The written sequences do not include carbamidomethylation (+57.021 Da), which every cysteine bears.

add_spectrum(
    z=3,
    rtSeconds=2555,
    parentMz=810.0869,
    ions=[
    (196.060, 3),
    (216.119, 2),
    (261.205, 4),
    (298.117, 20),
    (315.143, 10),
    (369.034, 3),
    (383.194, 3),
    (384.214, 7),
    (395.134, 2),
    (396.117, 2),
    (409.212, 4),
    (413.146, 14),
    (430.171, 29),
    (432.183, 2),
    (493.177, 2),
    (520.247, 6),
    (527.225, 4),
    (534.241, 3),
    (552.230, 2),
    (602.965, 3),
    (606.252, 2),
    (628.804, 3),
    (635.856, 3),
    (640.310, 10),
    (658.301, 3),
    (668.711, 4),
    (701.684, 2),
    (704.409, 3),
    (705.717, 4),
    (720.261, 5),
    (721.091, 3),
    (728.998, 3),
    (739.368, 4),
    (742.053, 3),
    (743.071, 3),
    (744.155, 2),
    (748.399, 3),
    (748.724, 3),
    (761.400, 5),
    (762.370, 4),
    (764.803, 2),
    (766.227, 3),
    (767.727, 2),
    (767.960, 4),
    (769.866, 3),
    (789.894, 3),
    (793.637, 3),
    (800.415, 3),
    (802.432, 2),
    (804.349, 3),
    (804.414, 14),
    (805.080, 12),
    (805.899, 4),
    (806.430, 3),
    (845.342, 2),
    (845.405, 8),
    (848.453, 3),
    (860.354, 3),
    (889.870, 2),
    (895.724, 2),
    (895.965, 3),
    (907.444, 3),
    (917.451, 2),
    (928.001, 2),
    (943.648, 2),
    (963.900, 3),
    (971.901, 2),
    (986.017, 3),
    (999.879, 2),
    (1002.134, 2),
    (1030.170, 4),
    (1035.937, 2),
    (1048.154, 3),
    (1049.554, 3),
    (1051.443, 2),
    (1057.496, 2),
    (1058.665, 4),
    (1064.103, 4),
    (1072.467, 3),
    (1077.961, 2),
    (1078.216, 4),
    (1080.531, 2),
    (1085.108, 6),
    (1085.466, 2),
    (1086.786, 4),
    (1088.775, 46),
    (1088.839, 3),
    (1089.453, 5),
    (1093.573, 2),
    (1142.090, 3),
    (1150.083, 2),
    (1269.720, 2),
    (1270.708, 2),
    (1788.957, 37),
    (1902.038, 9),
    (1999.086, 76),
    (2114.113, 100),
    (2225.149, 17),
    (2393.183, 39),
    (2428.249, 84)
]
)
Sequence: WQDPIPAVDHPLADDKDIAALK - 0.80
Annotation: b2-NH3+ (298.12) | b2+ (315.14) | internal PAVD (383.19) | b3-NH3+ (413.15) | b3+ (430.17) | b4+ (527.23) | b11++ (628.80) | b5+ (640.31) | y14++ (761.40) | b14-NH3++ (769.87) | prec-NH3+++ (804.41) | y12+ (1269.72) | y17+ (1788.96) | y18+ (1902.04) | y19+ (1999.09) | y20+ (2114.11) | y21-NH3+ (2225.15) | prec+ (2428.25)

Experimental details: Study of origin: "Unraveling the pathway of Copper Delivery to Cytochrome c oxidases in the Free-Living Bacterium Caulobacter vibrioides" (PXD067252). Sample from Caulobacter vibrioides NA1000. The sample: strain: NA1000; material: whole cells. Proteins were digested with trypsin. Acquisition was done on timsTOF Pro.